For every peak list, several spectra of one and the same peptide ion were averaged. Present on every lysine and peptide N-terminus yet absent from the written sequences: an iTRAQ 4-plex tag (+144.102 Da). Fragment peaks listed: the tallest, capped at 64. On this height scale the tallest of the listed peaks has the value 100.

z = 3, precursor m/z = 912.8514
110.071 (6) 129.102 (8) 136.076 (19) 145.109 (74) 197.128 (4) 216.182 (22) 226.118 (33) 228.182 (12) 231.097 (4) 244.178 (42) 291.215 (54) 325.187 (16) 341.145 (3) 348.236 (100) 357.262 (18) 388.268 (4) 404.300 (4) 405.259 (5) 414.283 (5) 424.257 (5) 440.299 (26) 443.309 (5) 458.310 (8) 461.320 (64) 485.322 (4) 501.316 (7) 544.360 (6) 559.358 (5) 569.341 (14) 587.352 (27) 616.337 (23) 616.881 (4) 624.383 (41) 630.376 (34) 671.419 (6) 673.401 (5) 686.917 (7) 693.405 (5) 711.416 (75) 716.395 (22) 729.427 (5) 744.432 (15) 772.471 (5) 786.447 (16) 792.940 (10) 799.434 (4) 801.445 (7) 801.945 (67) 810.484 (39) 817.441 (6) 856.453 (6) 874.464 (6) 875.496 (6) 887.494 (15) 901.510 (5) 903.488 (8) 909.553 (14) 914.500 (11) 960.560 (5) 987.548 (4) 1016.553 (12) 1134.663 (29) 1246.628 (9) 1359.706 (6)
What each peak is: 291.215: y1, 348.236: y2, 461.320: y3, 624.383: y4, 711.416: y5, 810.484: y6, 909.553: y7, 1134.663: y9, 875.496: y13^2, 960.560: y15^2, 244.178: b1, 357.262: b2, 458.310: b3, 587.352: b4, 716.395: b5, 817.441: b6, 874.464: b7, 987.548: b8, 630.376: b9^2, 686.917: b10^2, 744.432: b11^2, 801.945: b12^2, 914.500: b14^2, 443.309: y3-18, 693.405: y5-18, 440.299: b3-18, 569.341: b4-18, 799.434: b6-18, 856.453: b7-18, 792.940: b12-18^2, 216.182: a1, 559.358: a4, 226.118: PQ internal, 231.097: TE internal, 325.187: PQV internal, 341.145: DPQ internal, 424.257: PQVV internal, 501.316: KLD internal, 544.360: TGLK internal, 616.337: KLDD internal, 136.076: immonium Y, 145.109: whole tag
Hits: {"VITEETGLKLDDPQVVSYLGK": "99%"}
Calculated mass: 2735.5322 Da | Share of listed intensity explained: 87% | Order taken from the database: P13-Q14

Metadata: Sample source (organism): Plasmodium falciparum. Precursor fragmentation: HCD.